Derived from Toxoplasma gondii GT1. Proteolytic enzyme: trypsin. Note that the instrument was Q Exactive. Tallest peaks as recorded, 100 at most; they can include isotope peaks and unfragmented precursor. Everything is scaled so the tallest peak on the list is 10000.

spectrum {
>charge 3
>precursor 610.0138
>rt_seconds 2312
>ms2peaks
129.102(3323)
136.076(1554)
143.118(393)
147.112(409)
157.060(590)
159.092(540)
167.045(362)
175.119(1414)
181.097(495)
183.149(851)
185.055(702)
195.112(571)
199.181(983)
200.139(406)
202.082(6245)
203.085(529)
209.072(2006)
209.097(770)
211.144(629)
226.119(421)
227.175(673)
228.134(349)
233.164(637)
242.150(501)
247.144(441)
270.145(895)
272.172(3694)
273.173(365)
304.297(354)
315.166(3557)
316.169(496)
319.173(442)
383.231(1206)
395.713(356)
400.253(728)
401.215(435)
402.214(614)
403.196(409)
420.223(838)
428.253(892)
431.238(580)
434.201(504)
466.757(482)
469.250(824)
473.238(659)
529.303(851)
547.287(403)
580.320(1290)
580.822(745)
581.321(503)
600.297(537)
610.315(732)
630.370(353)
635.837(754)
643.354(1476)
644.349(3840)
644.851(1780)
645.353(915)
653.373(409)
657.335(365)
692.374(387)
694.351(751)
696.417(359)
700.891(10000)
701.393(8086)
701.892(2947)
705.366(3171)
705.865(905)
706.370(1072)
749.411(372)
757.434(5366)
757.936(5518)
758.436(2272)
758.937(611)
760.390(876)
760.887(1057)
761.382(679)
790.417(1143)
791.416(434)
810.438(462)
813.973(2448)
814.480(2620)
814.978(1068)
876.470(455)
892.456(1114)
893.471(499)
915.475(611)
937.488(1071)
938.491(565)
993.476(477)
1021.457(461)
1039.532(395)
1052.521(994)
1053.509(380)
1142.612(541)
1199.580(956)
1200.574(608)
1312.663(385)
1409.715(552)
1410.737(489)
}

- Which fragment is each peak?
  y1: 175.119
b2-NH3: 185.055
internal LI-CO: 199.181
internal NL-CO: 200.139
b2: 202.082
b2 isotope: 203.085
internal PAG: 226.119
internal LI: 227.175
internal NL: 228.134
internal LQ: 242.150
b3: 315.166
b3 isotope: 316.169
a4: 400.253
b4: 428.253
y8²⁺: 431.238
y9²⁺: 466.757
y11²⁺: 580.320
y11²⁺ isotope: 580.822
y11²⁺ 2nd isotope: 581.321
y12-NH3²⁺: 635.837
y12²⁺: 644.349
y12²⁺ isotope: 644.851
y12²⁺ 2nd isotope: 645.353
y13-NH3²⁺: 692.374
y13²⁺: 700.891
y13²⁺ isotope: 701.393
y13²⁺ 2nd isotope: 701.892
y7: 705.366
y7 isotope: 706.370
y14²⁺: 757.434
y14²⁺ isotope: 757.936
y14²⁺ 2nd isotope: 758.436
y14²⁺ 3rd isotope: 758.937
y15²⁺: 813.973
y15²⁺ isotope: 814.480
y15²⁺ 2nd isotope: 814.978
y9-NH3: 915.475
y11-NH3: 1142.612

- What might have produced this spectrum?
  SNLILQNIARPAGFTGR
Chance of being right: 0.99
Probably mixed in: RAEEETGTFIFLDGSR, charge 3, m/z 609.97; its peaks: y3 319.173, y4 434.201, y5 547.287, y6 694.351, b9 1021.457